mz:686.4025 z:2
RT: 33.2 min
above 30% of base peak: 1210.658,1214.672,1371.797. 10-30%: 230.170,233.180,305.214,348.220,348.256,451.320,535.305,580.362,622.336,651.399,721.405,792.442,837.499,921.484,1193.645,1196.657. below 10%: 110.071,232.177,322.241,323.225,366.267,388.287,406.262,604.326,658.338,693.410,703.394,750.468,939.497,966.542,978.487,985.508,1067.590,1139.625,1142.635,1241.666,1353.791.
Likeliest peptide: (tmtpro)-TESVAEK(tmtpro)
Assignment confidence: 0.99
Modifications: a TMTpro tag on the N-terminus and a TMTpro tag on K7; Molecular formula: C47[13C]14H104N10[15N]4O20; Share of listed intensity explained: 49%; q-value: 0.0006; Order not shown by the fragments: none
Annotation: [(451.320, "y1"), (580.362, "y2"), (651.399, "y3"), (750.468, "y4"), (837.499, "y5"), (966.542, "y6"), (406.262, "b1"), (535.305, "b2"), (622.336, "b3"), (721.405, "b4"), (792.442, "b5"), (921.484, "b6"), (604.326, "b3-H2O"), (703.394, "b4-H2O"), (693.410, "a4"), (1371.797, "precursor"), (305.214, "whole tag")]

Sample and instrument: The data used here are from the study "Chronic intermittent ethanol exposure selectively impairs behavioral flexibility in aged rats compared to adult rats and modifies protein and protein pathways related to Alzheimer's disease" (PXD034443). Sample: Rattus norvegicus. The sample: material: hippocampus; time: aged (70 weeks old at start); tmt mix: ethanol gavage and water gavage rats; fraction: 19. Enzyme used for proteolysis: trypsin. Spectrometer: Q Exactive HF.